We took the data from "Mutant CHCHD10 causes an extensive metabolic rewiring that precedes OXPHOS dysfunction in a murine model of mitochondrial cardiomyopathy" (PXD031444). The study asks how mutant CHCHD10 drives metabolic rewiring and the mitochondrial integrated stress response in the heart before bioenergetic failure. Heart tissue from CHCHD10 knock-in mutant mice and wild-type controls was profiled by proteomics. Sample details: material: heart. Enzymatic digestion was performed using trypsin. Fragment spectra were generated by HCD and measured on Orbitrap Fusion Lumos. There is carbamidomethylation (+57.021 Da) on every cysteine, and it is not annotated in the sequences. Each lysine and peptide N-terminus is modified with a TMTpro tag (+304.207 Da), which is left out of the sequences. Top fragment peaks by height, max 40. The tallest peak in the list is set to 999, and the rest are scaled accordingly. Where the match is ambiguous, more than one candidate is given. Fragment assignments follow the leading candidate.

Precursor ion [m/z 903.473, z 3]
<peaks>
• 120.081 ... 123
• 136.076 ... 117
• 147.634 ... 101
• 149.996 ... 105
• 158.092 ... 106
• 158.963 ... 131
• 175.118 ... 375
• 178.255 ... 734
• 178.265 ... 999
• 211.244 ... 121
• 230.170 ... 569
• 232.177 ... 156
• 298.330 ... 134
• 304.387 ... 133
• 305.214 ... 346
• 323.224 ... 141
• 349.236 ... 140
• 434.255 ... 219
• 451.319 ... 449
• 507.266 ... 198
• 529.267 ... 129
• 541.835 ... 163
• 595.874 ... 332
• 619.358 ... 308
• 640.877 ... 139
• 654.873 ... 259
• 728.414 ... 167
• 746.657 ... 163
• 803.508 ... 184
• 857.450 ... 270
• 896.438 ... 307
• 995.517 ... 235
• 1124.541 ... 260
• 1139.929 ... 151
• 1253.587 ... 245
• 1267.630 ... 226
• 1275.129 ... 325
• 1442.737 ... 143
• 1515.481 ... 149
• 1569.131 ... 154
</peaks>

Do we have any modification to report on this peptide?
No, none.

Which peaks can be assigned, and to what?
120.081 immonium F, 158.092 y1-17, 175.118 y1, 305.214 tag ion, 434.255 b1, 507.266 y4, 619.358 b5(2+), 654.873 b6(2+), 728.414 b7(2+), 857.450 b9(2+), 896.438 y7, 995.517 y8, 1124.541 y9, 1253.587 y10, 1267.630 b16(2+)

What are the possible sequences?
EKNEQAFEEVFQNANFR (prob. 99%)